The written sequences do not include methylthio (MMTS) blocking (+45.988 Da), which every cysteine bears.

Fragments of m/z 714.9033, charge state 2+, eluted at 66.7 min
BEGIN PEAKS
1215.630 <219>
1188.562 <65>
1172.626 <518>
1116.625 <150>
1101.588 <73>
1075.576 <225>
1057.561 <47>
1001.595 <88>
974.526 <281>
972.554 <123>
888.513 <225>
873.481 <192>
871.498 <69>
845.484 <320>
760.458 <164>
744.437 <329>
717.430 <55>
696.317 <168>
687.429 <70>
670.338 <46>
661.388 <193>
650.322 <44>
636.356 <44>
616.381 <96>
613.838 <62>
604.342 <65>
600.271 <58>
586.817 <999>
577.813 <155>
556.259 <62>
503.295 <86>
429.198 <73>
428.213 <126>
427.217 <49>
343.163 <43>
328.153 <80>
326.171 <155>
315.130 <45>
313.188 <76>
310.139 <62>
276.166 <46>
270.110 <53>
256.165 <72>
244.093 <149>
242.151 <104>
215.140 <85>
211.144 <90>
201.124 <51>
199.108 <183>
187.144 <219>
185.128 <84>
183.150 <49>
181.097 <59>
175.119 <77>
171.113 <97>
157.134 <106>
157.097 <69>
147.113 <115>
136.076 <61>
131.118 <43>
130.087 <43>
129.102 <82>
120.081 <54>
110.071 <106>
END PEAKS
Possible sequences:
1) LAQDIQVSSGGILK | probable
Precursor mass error: -4.4 ppm; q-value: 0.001; Source protein: Ectonucleoside triphosphate diphosphohydrolase 1 (Entpd1, P97687); Protein's organism: Rattus norvegicus; Order not fixed by the main ion series: L1-A2, S8-L13
Annotated peaks:
ion	m/z
y1	147.113
y7	661.388
y8	760.458
y9	888.513
y10	1001.595
y11	1116.625
b2	185.128
b3	313.188
b4	428.213
y1-18	129.102
y1-17	130.087
y12-18^2	613.838
a2	157.134
Probably co-isolated: VGVPTETGALTLNR, 2+, precursor 714.40. Ions: b2 157.097, y1 175.119, b3 256.165, y4 503.295, y5 616.381, y7 744.437, y8 845.484, y9 974.526, y10 1075.576, y11 1172.626

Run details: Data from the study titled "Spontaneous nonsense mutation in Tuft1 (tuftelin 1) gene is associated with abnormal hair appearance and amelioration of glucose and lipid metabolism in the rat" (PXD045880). The origin of the sample is Rattus norvegicus. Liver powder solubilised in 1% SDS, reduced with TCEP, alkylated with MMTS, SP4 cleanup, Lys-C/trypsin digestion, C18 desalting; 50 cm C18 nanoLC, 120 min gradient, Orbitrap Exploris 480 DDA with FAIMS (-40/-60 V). Conditions of this sample: strain: BXH6 recombinant inbred; material: liver; genotype: wild type. Protease: trypsin. Run on Orbitrap Exploris 480, fragmented with HCD.